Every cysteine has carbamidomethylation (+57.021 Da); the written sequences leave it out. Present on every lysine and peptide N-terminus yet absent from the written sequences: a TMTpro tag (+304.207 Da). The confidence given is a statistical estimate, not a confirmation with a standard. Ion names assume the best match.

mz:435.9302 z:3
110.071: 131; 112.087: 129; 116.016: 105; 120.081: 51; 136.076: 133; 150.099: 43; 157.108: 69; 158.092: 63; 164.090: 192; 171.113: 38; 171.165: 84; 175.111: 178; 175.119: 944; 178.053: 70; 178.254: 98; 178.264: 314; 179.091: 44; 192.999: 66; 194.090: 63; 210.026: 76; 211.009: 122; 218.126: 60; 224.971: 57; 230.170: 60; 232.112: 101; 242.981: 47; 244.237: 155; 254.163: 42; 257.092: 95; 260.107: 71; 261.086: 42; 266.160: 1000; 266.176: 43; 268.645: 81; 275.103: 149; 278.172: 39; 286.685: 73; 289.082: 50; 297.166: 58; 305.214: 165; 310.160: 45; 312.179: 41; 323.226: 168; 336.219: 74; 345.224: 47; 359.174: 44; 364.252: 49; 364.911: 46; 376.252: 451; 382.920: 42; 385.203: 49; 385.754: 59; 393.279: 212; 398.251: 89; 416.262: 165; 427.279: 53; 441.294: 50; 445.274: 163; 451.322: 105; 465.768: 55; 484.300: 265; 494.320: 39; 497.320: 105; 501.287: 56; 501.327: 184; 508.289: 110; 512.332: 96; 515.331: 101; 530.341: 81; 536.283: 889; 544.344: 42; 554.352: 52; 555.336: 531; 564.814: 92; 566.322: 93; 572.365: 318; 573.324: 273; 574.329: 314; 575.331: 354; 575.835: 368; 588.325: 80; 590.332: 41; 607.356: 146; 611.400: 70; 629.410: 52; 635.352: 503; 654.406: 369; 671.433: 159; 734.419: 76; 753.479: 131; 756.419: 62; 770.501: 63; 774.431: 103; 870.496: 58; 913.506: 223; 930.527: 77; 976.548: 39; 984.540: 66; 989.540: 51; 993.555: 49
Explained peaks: 175.119 y1 +R, 501.327 y4 +GLR, 572.365 y5 +A, 286.685 y5^2+, 671.433 y6 +V, 336.219 y6^2+, 770.501 y7 +V, 385.754 y7^2+, 930.527 y8 +C, 465.768 y8^2+, 376.252 b1 +A, 536.283 b2 +C, 635.352 b3 +V, 734.419 b4 +V, 157.108 y1-H2O, 158.092 y1-NH3, 427.279 y3-NH3, 484.300 y4-NH3, 555.336 y5-NH3, 278.172 y5-NH3^2+, 654.406 y6-NH3, 753.479 y7-NH3, 913.506 y8-NH3, 508.289 a2, 607.356 a3, 171.113 VA internal, 232.112 CV-CO internal, 260.107 CV internal, 359.174 CVV internal, 398.251 AGLR internal, 112.087 immonium R-NH3, 305.214 tag ion
Potential peptides:
1. ACVVAGLRR [0.99]
Intensity explained: 46% | Cleavages seen: 6 of 8 | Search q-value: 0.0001 | From protein: Prostamide/prostaglandin F synthase (Prxl2b, Q9DB60) | Organism: Mus musculus | Observed mass: 1304.769 Da

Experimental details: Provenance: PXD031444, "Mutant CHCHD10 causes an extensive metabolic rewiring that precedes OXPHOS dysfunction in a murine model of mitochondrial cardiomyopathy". The origin of the sample is Mus musculus. Digestion protease: trypsin. MS2 spectra: HCD, acquired on Orbitrap Fusion Lumos.